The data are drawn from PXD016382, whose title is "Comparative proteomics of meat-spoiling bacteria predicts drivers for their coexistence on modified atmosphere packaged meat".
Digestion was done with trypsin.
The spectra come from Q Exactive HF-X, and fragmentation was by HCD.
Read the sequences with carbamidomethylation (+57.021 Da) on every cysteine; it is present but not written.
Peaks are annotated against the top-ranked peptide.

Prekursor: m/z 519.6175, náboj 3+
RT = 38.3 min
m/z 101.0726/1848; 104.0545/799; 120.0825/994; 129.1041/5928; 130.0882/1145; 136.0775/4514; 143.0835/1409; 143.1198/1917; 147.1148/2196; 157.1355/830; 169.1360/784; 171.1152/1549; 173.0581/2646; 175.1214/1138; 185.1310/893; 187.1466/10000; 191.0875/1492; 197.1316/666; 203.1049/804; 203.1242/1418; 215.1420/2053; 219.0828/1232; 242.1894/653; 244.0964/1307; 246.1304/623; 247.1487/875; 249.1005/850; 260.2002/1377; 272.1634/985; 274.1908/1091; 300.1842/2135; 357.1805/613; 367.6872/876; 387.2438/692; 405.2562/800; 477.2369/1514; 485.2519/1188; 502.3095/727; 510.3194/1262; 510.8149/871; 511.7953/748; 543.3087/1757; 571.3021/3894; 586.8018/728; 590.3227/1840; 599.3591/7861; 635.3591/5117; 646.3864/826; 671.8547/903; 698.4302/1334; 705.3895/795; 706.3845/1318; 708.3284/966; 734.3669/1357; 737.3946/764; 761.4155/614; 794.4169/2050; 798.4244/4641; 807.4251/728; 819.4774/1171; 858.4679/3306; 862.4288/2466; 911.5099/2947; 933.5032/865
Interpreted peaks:
ion	m/z
Q immonium	101.0726
y1-H2O	129.1041
y1-NH3	130.0882
y1	147.1148
a2	187.1466
b2-H2O	197.1316
b2	215.1420
y2-H2O	242.1894
y2	260.2002
b3	272.1634
internal-GLAD	357.1805
y8-NH3^2+	485.2519
y10^2+	586.8018
y5	646.3864
y12^2+	671.8547
y6	761.4155
y7	858.4679
Ranked matches:
* TLGLADQPN[Deamidated]EKEIK (99%)
Mods: deamidation on N9; Precursor error: +13.7 ppm; Share of listed intensity explained: 31%; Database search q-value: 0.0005; Precursor neutral mass: 1555.831 Da; Residues whose order the peaks leave open: T1-L2, A5-Q7, E10-E12